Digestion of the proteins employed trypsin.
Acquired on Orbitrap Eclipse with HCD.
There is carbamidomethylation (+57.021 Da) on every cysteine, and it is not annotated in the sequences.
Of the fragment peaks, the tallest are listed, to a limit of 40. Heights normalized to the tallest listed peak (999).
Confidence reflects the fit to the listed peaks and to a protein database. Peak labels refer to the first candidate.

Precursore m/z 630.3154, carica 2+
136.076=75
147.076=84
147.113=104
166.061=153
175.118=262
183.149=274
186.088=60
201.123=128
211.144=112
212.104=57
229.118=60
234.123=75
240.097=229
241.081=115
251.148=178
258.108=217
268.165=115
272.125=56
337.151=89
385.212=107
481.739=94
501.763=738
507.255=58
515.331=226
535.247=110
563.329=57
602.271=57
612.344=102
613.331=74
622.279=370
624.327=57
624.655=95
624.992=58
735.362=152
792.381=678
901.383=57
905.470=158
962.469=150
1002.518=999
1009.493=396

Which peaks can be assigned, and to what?
y1 +R: 175.118
y5: 535.247
y6 +S: 622.279
y7 +L: 735.362
y8 +G: 792.381
y9 +L: 905.470
y10 +P: 1002.518
y10++: 501.763
b2 +EQ: 258.108
b2-H2O: 240.097
b2-NH3: 241.081
b3-H2O: 337.151
b5-H2O: 507.255
internal PL-CO: 183.149
internal LS: 201.123
internal PL: 211.144
internal PLG: 268.165

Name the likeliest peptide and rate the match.
1) EQPLGLSSSGER, secure

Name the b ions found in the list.
b2.